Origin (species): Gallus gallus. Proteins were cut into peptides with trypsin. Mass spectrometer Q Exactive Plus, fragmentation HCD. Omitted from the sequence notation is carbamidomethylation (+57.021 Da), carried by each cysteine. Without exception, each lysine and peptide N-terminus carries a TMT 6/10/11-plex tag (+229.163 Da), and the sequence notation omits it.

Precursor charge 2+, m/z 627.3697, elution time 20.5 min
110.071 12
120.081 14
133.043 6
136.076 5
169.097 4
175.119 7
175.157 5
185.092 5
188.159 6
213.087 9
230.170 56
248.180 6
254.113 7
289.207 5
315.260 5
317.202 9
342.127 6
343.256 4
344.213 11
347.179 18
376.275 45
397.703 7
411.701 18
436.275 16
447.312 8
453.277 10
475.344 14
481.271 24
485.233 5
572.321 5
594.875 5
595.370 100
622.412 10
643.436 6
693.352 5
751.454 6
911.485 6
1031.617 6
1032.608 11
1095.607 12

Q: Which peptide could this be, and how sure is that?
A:
1. SFM[Oxidation]GPLK - highly likely, 95%

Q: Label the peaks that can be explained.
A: imm. F = 120.081 | cleaved tag = 230.170 | a1 = 289.207 | b1 = 317.202 | y1 = 376.275 | a2 = 436.275 | parent-CH4SO 2+ = 595.370 | y4 = 643.436

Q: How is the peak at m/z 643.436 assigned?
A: m/z 643.436 is y4: the last 4 residues (GPLK), charge 1+.